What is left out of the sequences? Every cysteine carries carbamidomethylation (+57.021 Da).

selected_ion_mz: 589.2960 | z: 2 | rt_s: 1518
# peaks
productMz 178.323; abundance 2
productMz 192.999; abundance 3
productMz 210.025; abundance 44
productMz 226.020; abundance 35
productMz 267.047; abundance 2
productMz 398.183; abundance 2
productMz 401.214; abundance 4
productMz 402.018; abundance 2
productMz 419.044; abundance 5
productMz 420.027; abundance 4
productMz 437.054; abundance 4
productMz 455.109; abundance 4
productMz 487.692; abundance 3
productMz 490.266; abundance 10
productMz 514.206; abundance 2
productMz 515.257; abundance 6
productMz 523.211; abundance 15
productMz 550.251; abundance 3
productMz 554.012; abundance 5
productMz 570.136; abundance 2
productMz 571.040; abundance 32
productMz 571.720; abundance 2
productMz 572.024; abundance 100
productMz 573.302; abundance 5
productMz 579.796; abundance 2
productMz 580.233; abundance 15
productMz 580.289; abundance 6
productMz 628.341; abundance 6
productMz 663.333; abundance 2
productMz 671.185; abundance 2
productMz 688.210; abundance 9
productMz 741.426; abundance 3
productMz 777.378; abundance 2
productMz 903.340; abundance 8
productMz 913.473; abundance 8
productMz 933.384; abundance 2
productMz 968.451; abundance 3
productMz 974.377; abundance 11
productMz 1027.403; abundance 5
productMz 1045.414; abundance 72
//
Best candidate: YTGDILNPER
Probability: 0.85
Not ruled out: none
Modifications: none; Formula: C51H80N14O18; Calculated mass: 1176.5775 Da; Precursor error: -0.0 ppm; Matched intensity: 9%; Bond coverage: 5 of 9; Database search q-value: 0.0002; Source protein: Pyruvate carboxylase (pycA, A0A0H3JRU9); Organism: Staphylococcus aureus; Neutral mass: 1176.577 Da; Residues whose order the peaks leave open: Y1-T2, G3-D4, P8-R10
Peaks accounted for:
- y3, 401.214
- y4, 515.257
- y5, 628.341
- y6, 741.426
- y8, 913.473
- b5, 550.251
- b6, 663.333
- b7, 777.378
- p-18^2, 580.289

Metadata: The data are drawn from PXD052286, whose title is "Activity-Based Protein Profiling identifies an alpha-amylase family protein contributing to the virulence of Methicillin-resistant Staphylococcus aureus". Sample: Staphylococcus aureus. Activity-based protein profiling was used to find active retaining glycosidases in methicillin-resistant Staphylococcus aureus as possible drug targets. Live USA300 JE2 cells were labelled with a cocktail of three biotinylated glycosidase probes or with DMSO vehicle, in three biological replicates, and the probe-bound proteins were enriched on streptavidin and identified by LC-MS/MS. Candidate enzymes were then tested by CRISPRi silencing for growth, biofilm formation and virulence. The protein sample was treated with trypsin for digestion. Instrument: LTQ Orbitrap (fragmentation by CID).